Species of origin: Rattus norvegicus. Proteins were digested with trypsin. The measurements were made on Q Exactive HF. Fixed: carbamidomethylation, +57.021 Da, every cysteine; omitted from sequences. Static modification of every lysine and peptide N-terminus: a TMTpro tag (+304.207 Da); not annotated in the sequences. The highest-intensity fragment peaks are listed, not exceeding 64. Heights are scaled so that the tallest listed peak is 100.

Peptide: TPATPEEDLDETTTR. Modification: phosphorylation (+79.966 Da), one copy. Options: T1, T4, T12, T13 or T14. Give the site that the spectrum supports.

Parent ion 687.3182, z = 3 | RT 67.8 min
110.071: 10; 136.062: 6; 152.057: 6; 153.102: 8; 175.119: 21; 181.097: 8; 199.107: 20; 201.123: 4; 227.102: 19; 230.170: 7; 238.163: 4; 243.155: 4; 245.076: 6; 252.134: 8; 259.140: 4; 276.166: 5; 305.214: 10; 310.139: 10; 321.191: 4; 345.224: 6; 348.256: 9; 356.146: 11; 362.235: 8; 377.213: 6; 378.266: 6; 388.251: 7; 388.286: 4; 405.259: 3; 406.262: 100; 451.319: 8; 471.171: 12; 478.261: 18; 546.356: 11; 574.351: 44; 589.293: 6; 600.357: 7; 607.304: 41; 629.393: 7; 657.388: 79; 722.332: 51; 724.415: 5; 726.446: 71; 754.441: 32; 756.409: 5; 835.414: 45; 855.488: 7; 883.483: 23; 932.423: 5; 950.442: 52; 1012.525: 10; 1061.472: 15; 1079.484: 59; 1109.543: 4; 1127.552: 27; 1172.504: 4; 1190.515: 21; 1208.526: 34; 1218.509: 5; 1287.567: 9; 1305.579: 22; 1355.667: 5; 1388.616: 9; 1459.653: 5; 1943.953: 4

For b1 at 406.262 and b3 at 574.351, T4 gives a match and placement on T1 gives none. It is T4, and not T12, that fits y6 at 722.332, y8 at 950.442 and y9 at 1079.484. ion(s): y6 at 722.332, y8 at 950.442 and y9 at 1079.484 | fits: T4 | does not fit: T13. site: T4 | peptide: TPAT[+79.9663]PEEDLDETTTR.

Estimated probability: 99%
Marked peaks:
175.119 y1
199.107 PE-CO internal
227.102 PE internal
245.076 ED internal
259.140 y2-NH3
276.166 y2
305.214 intact tag
356.146 PEE internal
377.213 y3
378.266 a1
406.262 b1
471.171 PEED internal
478.261 y4
546.356 a3
574.351 b3
589.293 y5-H2O
607.304 y5
657.388 b4-H3PO4
722.332 y6
754.441 b5-H3PO4
835.414 y7
883.483 b6-H3PO4
932.423 y8-H2O
950.442 y8
1012.525 b7-H3PO4
1061.472 y9-H2O
1079.484 y9
1127.552 b8-H3PO4
1190.515 y10-H2O
1208.526 y10
1287.567 y11-H2O
1305.579 y11
1355.667 b10-H3PO4
1388.616 y12-H3PO4
1459.653 y13-H3PO4